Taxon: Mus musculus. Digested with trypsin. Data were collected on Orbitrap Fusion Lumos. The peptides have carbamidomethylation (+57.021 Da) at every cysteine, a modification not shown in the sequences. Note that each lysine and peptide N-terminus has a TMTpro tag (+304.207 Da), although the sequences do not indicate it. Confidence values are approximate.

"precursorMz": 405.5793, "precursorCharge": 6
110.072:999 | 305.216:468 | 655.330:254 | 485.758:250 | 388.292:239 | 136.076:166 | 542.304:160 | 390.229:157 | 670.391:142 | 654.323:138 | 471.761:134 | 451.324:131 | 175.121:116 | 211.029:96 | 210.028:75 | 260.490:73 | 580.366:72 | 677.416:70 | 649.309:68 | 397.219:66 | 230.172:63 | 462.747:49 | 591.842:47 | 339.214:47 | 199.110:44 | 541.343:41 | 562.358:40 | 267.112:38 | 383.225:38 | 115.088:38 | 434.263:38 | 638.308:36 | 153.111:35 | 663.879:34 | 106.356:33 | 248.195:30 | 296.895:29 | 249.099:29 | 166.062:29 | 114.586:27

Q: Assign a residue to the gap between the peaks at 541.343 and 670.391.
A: The gap equals 129.048 and corresponds to glutamate (E), which has a residue mass of 129.043.

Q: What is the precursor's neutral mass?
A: Computed: 2427.432 Da. Method: (m/z − 1.00728) × 6.

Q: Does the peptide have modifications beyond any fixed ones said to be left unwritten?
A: None to report.

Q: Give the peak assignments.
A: imm. H = 110.07; intact tag = 305.22; b5++ = 485.76; imm. Y = 136.08; b6++ = 542.30; b3 = 670.39; y1 = 451.32; y2 = 580.37; y3 = 677.42; b7++ = 591.84; y3++ = 339.21; b2 = 541.34; y2-H2O = 562.36; int. HE = 267.11; int. HE-H2O = 249.10

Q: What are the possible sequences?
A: VHEHYLVHKPEK
Confidence: almost certain

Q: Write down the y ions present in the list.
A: y1, y2 and y3.

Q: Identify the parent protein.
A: Quinone oxidoreductase-like protein 1 (Cryzl1, Q921W4), residues 105 to 116.

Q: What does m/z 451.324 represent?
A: The peak at m/z 451.324 is assigned to y1, which represents the last residue (K), charge 1+.